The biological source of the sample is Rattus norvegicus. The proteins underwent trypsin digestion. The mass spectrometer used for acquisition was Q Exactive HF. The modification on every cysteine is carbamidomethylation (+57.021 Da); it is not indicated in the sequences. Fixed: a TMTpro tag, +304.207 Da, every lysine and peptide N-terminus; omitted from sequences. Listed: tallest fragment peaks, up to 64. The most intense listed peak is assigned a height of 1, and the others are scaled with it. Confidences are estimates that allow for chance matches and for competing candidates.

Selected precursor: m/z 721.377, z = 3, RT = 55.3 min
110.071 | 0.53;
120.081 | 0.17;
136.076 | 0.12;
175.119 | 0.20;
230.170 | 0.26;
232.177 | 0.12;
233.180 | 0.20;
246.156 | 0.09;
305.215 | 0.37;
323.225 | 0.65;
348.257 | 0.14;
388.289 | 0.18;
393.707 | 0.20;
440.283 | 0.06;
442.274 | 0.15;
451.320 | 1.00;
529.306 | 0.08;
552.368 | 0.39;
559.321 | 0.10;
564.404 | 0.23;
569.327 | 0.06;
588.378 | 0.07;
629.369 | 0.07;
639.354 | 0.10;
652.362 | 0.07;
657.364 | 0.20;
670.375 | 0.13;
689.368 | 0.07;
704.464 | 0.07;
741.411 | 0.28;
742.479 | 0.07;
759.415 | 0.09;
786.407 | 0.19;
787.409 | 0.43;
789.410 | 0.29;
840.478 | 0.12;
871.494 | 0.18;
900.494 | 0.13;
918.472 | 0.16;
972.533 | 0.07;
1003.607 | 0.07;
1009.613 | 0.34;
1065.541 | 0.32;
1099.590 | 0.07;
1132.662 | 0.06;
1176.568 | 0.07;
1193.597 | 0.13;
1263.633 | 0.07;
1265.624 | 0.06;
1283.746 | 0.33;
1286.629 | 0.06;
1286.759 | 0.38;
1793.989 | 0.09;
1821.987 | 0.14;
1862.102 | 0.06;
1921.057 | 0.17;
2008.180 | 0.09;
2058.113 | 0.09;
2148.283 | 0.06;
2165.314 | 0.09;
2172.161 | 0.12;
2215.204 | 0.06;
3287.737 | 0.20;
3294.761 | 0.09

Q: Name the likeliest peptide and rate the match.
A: HSQEIAQFQTELAEAR (very high, 99%)

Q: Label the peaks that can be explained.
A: 110.071 imm. H, 120.081 imm. F, 175.119 y1, 246.156 y2, 305.215 whole tag, 393.707 b4²⁺, 442.274 b1, 529.306 b2, 559.321 y5, 629.369 a3, 639.354 b3-H2O, 657.364 b3, 786.407 b4, 789.410 y7, 1263.633 y11